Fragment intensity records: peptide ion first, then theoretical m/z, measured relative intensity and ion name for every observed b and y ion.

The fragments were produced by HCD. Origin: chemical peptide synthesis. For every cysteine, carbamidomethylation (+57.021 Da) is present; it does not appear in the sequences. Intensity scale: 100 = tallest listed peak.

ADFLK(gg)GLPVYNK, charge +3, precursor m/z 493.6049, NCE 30
147.113 11 y1
187.071 12 b2
261.156 21 y2
310.674 77 y5^2
334.140 25 b3
424.219 43 y3
447.224 8 b4
516.795 3 y8^2
523.287 17 y4
573.338 2 y9^2
620.340 100 y5
646.872 2 y10^2
689.362 5 b5
733.424 2 y6
746.383 19 b6
790.446 9 y7
859.467 8 b7
1032.584 2 y8

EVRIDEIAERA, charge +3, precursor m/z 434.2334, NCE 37
223.622 1 y4^2
246.156 13 y2
375.199 49 y3
385.219 8 b3
428.232 2 b7^2
446.236 100 y4
498.303 1 b4
536.791 4 y9^2
559.320 14 y5
586.325 2 y10^2
613.330 28 b5
688.362 2 y6
742.373 24 b6
803.389 1 y7

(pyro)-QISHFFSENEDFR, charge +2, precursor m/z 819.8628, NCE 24
175.119 6 y1
322.187 100 y2
437.214 8 y3
449.214 47 b4
566.257 2 y4
596.283 48 b5
664.289 24 y10^2
680.300 11 y5
707.805 19 y11^2
743.351 32 b6
809.342 10 y6
830.383 5 b7
896.374 38 y7
959.426 6 b8
1043.443 65 y8
1190.511 38 y9
1202.511 6 b10
1317.538 48 b11